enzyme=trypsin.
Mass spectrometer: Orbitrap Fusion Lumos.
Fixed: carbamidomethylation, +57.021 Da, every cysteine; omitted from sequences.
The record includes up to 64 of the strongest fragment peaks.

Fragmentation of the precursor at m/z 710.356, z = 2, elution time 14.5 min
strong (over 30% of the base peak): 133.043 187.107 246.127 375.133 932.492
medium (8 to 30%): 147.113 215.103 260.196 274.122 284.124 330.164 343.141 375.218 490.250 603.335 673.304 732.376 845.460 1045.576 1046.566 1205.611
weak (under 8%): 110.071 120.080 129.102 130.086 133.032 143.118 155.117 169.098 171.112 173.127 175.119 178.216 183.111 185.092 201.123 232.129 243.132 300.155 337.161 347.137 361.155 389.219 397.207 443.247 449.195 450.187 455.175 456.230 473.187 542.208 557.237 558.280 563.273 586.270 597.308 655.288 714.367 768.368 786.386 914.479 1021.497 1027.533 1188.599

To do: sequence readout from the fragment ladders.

Taking the precursor at m/z 710.356 with its charge of 2+, we get a neutral mass of 1418.697 Da.

The y series is read from the C-terminus and starts from water plus a proton (19.018):
y1 147.113: +128.095 = K
y2 260.196: +113.083 = L/I
y4 490.250: +230.054 = possibly D + D
y5 603.335: +113.085 = L/I
y6 732.376: +129.041 = E
y7 845.460: +113.084 = L/I
y8 932.492: +87.032 = S
y9 1045.576: +113.084 = L/I
y10 1205.611: +160.035 = C(+57.02)
How far from the last y ion to MH+? 214.09 = possibly D + V

From a start of one proton (1.007), the b ions read from the N-terminal end:
b2 215.103: +214.096 = possibly D + V
b3 375.133: +160.030 = C(+57.02)

So far the sequence reads [214.096 Da]CLSLEL[230.054 Da]LK, with masses in place of the unread parts. L stands for leucine or isoleucine, which have the same mass.

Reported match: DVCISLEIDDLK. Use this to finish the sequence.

Gap 214.096 -> DV (214.095)
Gap 230.054 -> DD (230.054)
Peptide mass: 1418.696 Da (calculated).

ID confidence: 99%
Explained peaks: y1-18 129.10, y1-17 130.09, imm C(cam) 133.04, y1 147.11, internal IS-28 173.13, internal IS-18 183.11, a2 187.11, internal IS 201.12, b2 215.10, internal LE 243.13, internal CI-28 246.13, y2 260.20, internal CI 274.12, internal SLE 330.16, internal CIS-18 343.14, a3 347.14, internal CIS 361.16, b3 375.13, internal ISLE 443.25, internal EIDD 473.19, y4 490.25, b5-18 557.24, y5 603.34, y6-18 714.37, y6 732.38, y7 845.46, y8-18 914.48, y8 932.49, y9 1045.58, y10 1205.61